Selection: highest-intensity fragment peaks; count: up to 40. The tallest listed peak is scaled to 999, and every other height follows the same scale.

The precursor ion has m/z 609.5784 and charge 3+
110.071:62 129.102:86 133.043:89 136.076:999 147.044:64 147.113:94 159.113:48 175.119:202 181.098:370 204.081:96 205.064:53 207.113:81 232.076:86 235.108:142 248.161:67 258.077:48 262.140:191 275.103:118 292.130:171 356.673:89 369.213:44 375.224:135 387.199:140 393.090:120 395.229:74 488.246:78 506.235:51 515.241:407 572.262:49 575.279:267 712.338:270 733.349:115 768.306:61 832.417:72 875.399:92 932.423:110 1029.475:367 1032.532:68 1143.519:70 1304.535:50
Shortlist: {"YQC(cam)AC(cam)N(deam)PGYHSTPDR": "98%"}
Modifications: carbamidomethylation on C3, carbamidomethylation on C5 and deamidation on N6; Chemical formula: C75H107N23O27S2; Calculated monoisotopic mass: 1825.7148 Da; Error: -0.8 ppm; From protein: Fibrillin-1 (FBN1, P35555); Location: 1178-1192; Organism: Homo sapiens
Annotated peaks: y1 = 175.119, y3 = 387.199, y4 = 488.246, y5 = 575.279, y6 = 712.338, y6^2+ = 356.673, y7 = 875.399, y8 = 932.423, y9 = 1029.475, y9^2+ = 515.241, y11 = 1304.535, y13^2+ = 768.306, b2 = 292.130, y9-H2O^2+ = 506.235, b2-NH3 = 275.103, internal C(cam)A-CO = 204.081, internal C(cam)A = 232.076, immonium H = 110.071, immonium C(cam) = 133.043, immonium Y = 136.076

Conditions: Source species: Homo sapiens. Recorded for this sample: clinical group: histologically normal; time: fetal; material: placenta; extract: basic reversed-phase peptide fractionation; method: basic reversed-phase fractionation, LTQ Orbitrap Elite; fraction: 09. Protease used: trypsin. Tandem mass spectra were obtained by HCD.